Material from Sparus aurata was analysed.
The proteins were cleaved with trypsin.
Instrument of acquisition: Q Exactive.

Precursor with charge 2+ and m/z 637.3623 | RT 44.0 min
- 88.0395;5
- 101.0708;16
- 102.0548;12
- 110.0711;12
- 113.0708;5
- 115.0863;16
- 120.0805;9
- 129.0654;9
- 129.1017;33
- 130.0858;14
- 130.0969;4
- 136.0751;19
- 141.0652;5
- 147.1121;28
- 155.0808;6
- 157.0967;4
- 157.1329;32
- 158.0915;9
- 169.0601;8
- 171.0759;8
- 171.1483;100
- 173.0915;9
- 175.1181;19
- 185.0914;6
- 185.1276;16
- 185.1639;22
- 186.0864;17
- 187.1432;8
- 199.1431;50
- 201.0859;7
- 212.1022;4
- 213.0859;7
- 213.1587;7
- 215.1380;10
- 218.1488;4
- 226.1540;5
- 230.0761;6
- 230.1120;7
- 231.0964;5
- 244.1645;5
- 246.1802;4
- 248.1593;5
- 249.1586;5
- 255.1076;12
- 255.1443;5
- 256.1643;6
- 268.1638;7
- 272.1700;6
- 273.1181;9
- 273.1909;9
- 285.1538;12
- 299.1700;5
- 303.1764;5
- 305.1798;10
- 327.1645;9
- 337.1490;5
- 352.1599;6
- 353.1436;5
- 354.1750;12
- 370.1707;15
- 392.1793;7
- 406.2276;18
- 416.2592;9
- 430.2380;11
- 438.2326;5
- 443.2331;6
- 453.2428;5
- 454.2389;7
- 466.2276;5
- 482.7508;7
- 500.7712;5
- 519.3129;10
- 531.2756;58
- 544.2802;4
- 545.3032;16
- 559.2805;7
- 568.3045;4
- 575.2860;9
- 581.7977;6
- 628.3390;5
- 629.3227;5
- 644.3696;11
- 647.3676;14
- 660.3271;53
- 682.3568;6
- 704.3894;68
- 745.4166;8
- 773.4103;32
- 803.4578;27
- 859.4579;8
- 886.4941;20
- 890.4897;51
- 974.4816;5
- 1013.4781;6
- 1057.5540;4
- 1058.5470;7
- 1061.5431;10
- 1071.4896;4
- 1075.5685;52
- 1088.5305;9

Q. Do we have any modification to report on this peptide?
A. No, none.

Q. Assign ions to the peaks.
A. imm. Q at 101.0708; y1-H2O at 129.1017; y1-NH3 at 130.0858; y1 at 147.1121; a2 at 171.1483; internal GGA at 186.0864; b2 at 199.1431; y2 at 218.1488; internal GQS-H2O at 255.1076; b3 at 256.1643; internal GQS at 273.1181; internal VGQ at 285.1538; internal GGAL at 299.1700; y3 at 305.1798; y4 at 406.2276; b5-H2O at 453.2428; y11-H2O^2 at 500.7712; y5 at 519.3129; y7 at 647.3676; y8 at 704.3894; y9 at 803.4578; y10 at 890.4897; y12-H2O at 1057.5540; y12-NH3 at 1058.5470; y12 at 1075.5685

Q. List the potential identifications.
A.
* VVGQSVGGALTSAK (firm)

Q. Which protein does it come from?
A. AVL9 homolog (S. cerevisiase) (AVL9, A0A671YAQ2), residues 620 to 633.

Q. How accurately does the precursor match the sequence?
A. Taking 637.3592 as the calculated m/z, the error equals +4.9 ppm.

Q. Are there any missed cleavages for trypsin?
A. No, none.